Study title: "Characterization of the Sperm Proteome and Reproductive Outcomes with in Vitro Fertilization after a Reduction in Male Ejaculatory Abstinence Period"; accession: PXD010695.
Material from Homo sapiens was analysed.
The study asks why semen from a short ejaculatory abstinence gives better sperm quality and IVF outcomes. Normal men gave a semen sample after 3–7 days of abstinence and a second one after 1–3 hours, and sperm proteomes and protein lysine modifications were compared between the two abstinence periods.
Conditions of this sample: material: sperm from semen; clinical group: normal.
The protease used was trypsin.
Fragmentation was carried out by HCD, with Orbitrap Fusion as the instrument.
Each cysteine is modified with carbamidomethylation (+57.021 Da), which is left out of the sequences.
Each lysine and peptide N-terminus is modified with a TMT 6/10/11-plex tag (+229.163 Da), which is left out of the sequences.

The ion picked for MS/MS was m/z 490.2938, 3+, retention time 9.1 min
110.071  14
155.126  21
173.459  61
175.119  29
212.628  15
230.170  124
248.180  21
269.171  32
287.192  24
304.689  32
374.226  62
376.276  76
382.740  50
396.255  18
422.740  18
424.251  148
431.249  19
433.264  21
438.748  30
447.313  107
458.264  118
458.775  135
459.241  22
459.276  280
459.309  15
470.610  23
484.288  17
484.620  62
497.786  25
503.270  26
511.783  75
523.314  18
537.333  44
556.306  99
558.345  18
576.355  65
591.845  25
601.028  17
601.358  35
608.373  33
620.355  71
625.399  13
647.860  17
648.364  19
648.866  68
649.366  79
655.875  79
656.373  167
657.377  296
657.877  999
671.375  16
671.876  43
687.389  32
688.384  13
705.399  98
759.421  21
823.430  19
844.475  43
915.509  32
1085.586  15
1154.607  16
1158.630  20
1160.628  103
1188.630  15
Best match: GHIAREEAK
How sure: 99%
PTMs: only the fixed ones; Calculated mass: 1467.8564 Da; Explained intensity: 31%; Protein match: Sperm surface protein Sp17 (SPA17, Q15506); Location: 127-135
Identified fragments: 376.276 is y1, 447.313 is y2, 576.355 is y3, 705.399 is y4, 431.249 is y5++, 523.314 is y7++, 591.845 is y8++, 287.192 is b1, 424.251 is b2, 212.628 is b2++, 537.333 is b3, 269.171 is b3++, 608.373 is b4, 304.689 is b4++, 382.740 is b5++, 511.783 is b7++, 558.345 is y3-H2O, 687.389 is y4-H2O, 844.475 is y5-NH3, 422.740 is y5-NH3++, 915.509 is y6-NH3, 374.226 is b5-NH3++, 438.748 is b6-NH3++, 503.270 is b7-NH3++, 396.255 is a2, 484.288 is parent-H2O+++, 484.620 is parent-NH3+++, 110.071 is immonium H, 230.170 is intact tag